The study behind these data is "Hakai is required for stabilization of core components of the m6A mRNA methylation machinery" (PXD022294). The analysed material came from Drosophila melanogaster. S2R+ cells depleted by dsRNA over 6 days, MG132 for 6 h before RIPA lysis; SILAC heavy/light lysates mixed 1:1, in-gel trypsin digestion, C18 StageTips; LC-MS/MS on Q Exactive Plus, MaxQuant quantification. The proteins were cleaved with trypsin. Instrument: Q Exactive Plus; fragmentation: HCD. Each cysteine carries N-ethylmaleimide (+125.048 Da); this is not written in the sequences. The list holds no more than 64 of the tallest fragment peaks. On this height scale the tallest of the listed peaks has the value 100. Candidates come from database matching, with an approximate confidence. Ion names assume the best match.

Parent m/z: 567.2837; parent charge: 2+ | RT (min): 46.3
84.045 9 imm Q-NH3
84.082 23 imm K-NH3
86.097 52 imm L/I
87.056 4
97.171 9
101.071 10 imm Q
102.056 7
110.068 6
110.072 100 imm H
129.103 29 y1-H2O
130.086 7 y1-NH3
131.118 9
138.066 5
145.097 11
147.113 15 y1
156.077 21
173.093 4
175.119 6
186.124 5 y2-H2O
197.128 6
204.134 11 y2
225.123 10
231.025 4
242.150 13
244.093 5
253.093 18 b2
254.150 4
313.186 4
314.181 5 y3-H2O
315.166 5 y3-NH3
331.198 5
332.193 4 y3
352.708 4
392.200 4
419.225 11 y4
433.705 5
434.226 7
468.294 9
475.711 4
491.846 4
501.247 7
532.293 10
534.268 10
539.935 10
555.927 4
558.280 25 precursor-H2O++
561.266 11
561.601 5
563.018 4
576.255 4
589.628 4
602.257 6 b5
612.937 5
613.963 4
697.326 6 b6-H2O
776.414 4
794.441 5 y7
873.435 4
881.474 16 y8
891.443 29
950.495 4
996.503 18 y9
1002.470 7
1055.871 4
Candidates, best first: {"HN(deam)SYVLSQGK": "99%"}
PTMs: deamidation on N2
Elemental formula: C49H76N14O17
Theoretical neutral mass: 1132.5513 Da
Error: +1.4 ppm
Matched intensity: 56%
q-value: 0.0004
Neutral mass: 1132.553 Da
Residues whose order the peaks leave open: Y4-V5